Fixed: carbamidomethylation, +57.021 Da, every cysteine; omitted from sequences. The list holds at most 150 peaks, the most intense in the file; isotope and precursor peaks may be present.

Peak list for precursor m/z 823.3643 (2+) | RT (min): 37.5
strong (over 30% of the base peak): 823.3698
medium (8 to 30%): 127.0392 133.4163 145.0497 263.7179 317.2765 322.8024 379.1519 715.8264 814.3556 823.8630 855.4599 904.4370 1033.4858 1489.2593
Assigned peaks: 904.4370 -> y9 | 1033.4858 -> y10 | 715.8264 -> y13(2+) | 814.3556 -> precursor-H2O(2+) | 823.3698 -> precursor(2+)
Candidate sequences:
1. SQEHMEAIQEGGSSR: low

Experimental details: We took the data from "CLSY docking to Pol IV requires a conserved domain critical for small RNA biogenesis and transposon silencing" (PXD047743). Source species: Arabidopsis thaliana. Sample conditions: material: flowers, immunoprecipitated. Proteolytic enzyme: trypsin. MS/MS acquired on Q Exactive.